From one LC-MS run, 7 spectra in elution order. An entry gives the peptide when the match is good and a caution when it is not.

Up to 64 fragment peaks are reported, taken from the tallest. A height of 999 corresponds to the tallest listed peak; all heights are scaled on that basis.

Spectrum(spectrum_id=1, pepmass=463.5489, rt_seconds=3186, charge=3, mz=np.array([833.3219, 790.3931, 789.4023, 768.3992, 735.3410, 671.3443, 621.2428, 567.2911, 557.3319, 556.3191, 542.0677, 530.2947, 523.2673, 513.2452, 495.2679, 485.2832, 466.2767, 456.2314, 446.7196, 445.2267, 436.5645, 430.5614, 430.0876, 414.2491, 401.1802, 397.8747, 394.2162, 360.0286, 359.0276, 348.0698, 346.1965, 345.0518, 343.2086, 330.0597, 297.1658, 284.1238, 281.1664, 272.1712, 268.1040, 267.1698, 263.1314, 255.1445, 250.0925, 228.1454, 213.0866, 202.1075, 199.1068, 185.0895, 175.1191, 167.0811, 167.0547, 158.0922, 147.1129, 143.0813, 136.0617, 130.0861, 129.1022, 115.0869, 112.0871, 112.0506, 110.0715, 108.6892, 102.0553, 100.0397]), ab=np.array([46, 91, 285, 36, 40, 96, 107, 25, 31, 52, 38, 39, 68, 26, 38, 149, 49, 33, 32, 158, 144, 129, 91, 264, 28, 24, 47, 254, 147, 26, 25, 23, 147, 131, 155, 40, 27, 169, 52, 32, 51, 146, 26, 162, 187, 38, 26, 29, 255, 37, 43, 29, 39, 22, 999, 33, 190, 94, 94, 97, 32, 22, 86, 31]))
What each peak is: {"175.1191": "y(1)+", "272.1712": "y(2)+", "343.2086": "y(3)+", "414.2491": "y(4)+", "485.2832": "y(5)+", "556.3191": "y(6)+", "671.3443": "y(7)+", "768.3992": "y(8)+", "228.1454": "b(2)+", "621.2428": "b(5)+", "833.3219": "b(7)+", "158.0922": "y(1)-NH3+", "255.1445": "y(2)-NH3+", "297.1658": "b(3)-H3PO4+", "394.2162": "b(4)-H3PO4+", "523.2673": "b(5)-H3PO4+", "735.3410": "b(7)-H3PO4+", "284.1238": "int(PDA)", "102.0553": "imm E", "112.0871": "imm R-NH3"}
Peptide: RAS(ph)PEPDAAAAPR
Assignment confidence: near certain
Lower-ranked matches: nothing close
Modifications: phosphorylation on S3
Share of listed intensity explained: 36%
Taxon: Homo sapiens

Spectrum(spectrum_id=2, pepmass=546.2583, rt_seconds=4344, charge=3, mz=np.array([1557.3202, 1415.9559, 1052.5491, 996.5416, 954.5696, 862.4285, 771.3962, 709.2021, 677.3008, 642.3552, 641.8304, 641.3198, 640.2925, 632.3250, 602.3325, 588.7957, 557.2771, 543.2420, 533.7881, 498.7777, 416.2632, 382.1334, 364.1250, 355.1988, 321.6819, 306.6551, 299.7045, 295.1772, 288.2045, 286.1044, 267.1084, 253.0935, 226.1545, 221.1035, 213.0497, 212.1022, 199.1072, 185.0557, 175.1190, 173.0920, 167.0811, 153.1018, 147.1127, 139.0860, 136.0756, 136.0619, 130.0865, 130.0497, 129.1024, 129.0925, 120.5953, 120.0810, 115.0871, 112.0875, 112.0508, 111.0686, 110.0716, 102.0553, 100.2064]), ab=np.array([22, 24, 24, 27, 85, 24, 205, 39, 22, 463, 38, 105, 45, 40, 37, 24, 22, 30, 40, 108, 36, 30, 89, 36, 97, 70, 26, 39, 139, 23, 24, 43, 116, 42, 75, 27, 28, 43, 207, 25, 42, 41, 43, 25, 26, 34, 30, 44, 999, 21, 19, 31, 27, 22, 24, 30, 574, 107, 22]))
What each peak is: {"175.1190": "y(1)+", "288.2045": "y(2)+", "416.2632": "y(3)+", "642.3552": "y(5)+", "321.6819": "y(5)++", "771.3962": "y(6)+", "996.5416": "y(8)+", "498.7777": "y(8)++", "130.0497": "b(1)+", "173.0920": "b(3)++", "641.3198": "y(11)-H3PO4++", "543.2420": "b(5)-H3PO4+", "640.2925": "b(6)-H3PO4+", "102.0553": "a(1)+", "355.1988": "int(PKE)", "112.0875": "imm R-NH3"}
Peptide: (ac)-SKSES(ph)PKEPEQLR
Assignment confidence: very likely
Lower-ranked matches: (ac)-SKS(ph)ESPKEPEQLR [long shot]
These differ only in where the modification sits.
Modifications: acetylation on the N-terminus and phosphorylation on S5
Share of listed intensity explained: 35%

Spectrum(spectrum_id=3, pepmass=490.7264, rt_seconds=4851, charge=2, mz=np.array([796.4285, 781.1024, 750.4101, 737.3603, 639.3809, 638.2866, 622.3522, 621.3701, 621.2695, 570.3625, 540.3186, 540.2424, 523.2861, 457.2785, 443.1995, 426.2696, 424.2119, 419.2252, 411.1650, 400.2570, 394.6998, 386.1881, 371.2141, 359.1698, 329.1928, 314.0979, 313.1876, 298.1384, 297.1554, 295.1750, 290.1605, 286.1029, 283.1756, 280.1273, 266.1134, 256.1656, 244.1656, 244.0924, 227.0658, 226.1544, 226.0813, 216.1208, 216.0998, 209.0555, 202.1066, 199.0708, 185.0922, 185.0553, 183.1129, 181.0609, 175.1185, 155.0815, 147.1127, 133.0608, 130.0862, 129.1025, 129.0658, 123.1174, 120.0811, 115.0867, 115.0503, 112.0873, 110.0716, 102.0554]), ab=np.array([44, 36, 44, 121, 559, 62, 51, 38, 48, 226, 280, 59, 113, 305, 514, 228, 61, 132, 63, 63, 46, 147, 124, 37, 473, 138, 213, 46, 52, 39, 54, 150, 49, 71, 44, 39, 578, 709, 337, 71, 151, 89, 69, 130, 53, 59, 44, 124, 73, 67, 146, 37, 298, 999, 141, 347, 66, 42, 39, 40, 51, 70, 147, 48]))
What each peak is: {"147.1127": "y(1)+", "244.1656": "y(2)+", "411.1650": "y(3)+", "638.2866": "y(5)+", "737.3603": "y(6)+", "244.0924": "b(2)+", "129.1025": "y(1)-H2O+", "130.0862": "y(1)-NH3+", "226.1544": "y(2)-H2O+", "313.1876": "y(3)-H3PO4+", "426.2696": "y(4)-H3PO4+", "540.3186": "y(5)-H3PO4+", "621.2695": "y(5)-NH3+", "639.3809": "y(6)-H3PO4+", "424.2119": "y(7)-H2O++", "226.0813": "b(2)-H2O+", "227.0658": "b(2)-NH3+", "216.0998": "a(2)+"}
Peptide: DQVNLS(ph)PK
Assignment confidence: near certain
Lower-ranked matches: nothing close
Modifications: phosphorylation on S6
Share of listed intensity explained: 44%
Taxon: Homo sapiens

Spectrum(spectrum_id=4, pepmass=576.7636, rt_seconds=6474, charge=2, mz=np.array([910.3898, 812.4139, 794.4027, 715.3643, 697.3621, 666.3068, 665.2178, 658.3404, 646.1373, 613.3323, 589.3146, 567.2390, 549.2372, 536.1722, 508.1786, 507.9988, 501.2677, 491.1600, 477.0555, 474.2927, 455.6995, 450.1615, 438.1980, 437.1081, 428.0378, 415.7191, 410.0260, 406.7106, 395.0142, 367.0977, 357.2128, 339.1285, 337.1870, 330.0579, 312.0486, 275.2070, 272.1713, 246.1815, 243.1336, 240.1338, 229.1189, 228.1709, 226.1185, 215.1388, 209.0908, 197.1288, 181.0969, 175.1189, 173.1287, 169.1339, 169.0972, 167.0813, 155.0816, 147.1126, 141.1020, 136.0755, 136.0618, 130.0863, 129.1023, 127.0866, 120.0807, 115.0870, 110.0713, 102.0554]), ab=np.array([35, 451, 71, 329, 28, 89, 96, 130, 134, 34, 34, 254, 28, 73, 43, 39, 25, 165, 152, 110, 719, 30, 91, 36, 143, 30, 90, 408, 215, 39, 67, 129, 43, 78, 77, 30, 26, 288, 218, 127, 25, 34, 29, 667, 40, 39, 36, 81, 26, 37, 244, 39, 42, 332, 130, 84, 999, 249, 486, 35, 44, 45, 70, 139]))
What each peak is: {"147.1126": "y(1)+", "246.1815": "y(2)+", "474.2927": "y(4)+", "589.3146": "y(5)+", "910.3898": "y(8)+", "455.6995": "y(8)++", "243.1336": "b(2)+", "129.1023": "y(1)-H2O+", "130.0863": "y(1)-NH3+", "228.1709": "y(2)-H2O+", "357.2128": "y(3)-H2O+", "658.3404": "y(6)-H3PO4+", "715.3643": "y(7)-H3PO4+", "812.4139": "y(8)-H3PO4+", "406.7106": "y(8)-H3PO4++", "215.1388": "a(2)+", "127.0866": "int(PG-CO)", "155.0816": "int(PG)", "229.1189": "int(VE)", "437.1081": "int(PGS(ph)D)", "536.1722": "int(PGS(ph)DV)", "665.2178": "int(PGS(ph)DVE)", "102.0554": "imm E"}
Peptide: LEPGS(ph)DVEVK
Assignment confidence: near certain
Lower-ranked matches: nothing close
Modifications: phosphorylation on S5
Share of listed intensity explained: 55%
Taxon: Homo sapiens

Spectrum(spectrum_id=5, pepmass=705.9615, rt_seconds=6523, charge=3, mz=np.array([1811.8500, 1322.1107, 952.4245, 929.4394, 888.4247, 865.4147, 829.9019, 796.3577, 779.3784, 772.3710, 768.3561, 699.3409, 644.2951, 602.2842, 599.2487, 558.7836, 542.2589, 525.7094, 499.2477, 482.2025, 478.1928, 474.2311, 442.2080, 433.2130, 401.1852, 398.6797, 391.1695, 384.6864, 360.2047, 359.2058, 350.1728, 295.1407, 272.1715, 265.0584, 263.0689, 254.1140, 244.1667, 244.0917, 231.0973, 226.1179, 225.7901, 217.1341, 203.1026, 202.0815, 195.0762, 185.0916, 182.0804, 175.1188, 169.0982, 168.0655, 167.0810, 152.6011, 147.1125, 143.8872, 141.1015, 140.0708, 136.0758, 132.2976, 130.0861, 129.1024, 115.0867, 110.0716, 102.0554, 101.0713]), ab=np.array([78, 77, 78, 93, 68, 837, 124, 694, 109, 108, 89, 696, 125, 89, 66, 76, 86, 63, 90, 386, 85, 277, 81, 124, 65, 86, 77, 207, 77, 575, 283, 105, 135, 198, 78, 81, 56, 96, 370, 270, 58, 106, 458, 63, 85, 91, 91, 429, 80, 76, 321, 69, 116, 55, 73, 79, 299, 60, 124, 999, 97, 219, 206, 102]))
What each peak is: {"175.1188": "y(1)+", "272.1715": "y(2)+", "359.2058": "y(3)+", "474.2311": "y(4)+", "602.2842": "y(5)+", "699.3409": "y(6)+", "350.1728": "y(6)++", "482.2025": "y(8)++", "525.7094": "y(9)++", "231.0973": "b(2)+", "952.4245": "b(8)+", "768.3561": "y(7)-H3PO4+", "384.6864": "y(7)-H3PO4++", "865.4147": "y(8)-H3PO4+", "433.2130": "y(8)-H3PO4++", "203.1026": "a(2)+", "167.0810": "int(SP-H2O)", "185.0916": "int(SP)", "202.0815": "int(NS)", "226.1179": "int(PQ)", "244.0917": "int(QD)", "263.0689": "int(M(ox)D)", "265.0584": "int(PS(ph))", "478.1928": "int(M(ox)DKS)", "101.0713": "imm Q", "102.0554": "imm E"}
Peptide: TEM(ox)DKSPFNSPS(ph)PQDSPR
Assignment confidence: near certain
Lower-ranked matches: nothing close
Modifications: oxidation on M3 and phosphorylation on S12
Share of listed intensity explained: 56%
Taxon: Homo sapiens

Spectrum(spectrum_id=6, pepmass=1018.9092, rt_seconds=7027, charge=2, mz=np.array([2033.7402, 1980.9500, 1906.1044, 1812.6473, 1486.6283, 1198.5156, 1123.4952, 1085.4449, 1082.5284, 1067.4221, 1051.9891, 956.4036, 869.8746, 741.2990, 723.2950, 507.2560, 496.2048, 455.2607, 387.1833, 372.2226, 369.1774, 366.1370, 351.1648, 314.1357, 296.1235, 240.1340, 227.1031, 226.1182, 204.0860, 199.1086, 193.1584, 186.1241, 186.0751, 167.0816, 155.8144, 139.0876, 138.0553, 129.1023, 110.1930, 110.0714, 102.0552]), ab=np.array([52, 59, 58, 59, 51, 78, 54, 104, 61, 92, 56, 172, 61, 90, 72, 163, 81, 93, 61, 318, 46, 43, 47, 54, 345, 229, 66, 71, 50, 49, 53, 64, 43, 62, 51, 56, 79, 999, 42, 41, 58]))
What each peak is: {"372.2226": "y(3)+", "956.4036": "y(8)+", "1085.4449": "y(9)+", "1198.5156": "y(10)+", "129.1023": "y(1)-H2O+", "455.2607": "y(4)-H3PO4+", "1067.4221": "y(9)-H2O+", "869.8746": "y(16)-H3PO4++", "496.2048": "b(5)-H3PO4+", "741.2990": "b(8)-H3PO4+", "296.1235": "int(PES-H2O)", "314.1357": "int(PES)", "102.0552": "imm E"}
Peptide: AES(ph)PESSAIESTQST(ph)PQK
Assignment confidence: likely
Lower-ranked matches: AES(ph)PESSAIESTQS(ph)TPQK [long shot]; AESPES(ph)SAIESTQST(ph)PQK [long shot]; AESPESS(ph)AIESTQST(ph)PQK [long shot]
These differ only in where the modification sits.
Taxon: Homo sapiens

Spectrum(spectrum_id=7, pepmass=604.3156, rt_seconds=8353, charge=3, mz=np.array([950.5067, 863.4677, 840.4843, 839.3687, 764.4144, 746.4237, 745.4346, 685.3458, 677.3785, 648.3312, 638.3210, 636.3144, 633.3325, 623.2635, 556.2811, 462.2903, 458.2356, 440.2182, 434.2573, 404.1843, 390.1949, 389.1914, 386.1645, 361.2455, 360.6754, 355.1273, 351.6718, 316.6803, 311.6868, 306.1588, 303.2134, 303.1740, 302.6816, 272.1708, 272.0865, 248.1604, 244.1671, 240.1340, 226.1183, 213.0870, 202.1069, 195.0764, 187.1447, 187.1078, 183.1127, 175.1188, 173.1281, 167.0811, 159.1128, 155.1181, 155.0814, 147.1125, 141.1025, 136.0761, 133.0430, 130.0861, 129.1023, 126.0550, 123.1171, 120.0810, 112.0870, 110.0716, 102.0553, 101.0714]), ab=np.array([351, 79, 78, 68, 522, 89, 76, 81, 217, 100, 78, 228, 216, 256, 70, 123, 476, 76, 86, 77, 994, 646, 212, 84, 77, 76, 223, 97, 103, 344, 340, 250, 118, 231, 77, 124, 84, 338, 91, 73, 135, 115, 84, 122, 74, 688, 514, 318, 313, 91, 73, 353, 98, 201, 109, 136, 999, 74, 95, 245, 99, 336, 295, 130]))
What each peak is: {"147.1125": "y(1)+", "248.1604": "y(2)+", "361.2455": "y(3)+", "462.2903": "y(4)+", "677.3785": "y(6)+", "764.4144": "y(7)+", "863.4677": "y(8)+", "950.5067": "y(9)+", "129.1023": "y(1)-H2O+", "130.0861": "y(1)-NH3+", "240.1340": "b(2)-NH3+", "120.0810": "b(2)-H2O++", "440.2182": "b(4)-H3PO4+", "101.0714": "a(1)+"}
Peptide: QKNS(ph)PLLSVSSQTITK
Assignment confidence: likely
Lower-ranked matches: QKNSPLLS(ph)VSSQTITK [long shot]
These differ only in where the modification sits.
Taxon: Homo sapiens

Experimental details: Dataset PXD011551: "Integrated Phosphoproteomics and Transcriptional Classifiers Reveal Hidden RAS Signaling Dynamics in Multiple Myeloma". The sample was taken from Homo sapiens. Conditions of this sample: health: multiple myeloma; strain: AMO-1; extract: phosphopeptide enrichment (Fe3+-IMAC). Peptides were generated by digestion with trypsin. Fragmentation: HCD; instrument: Q Exactive Plus.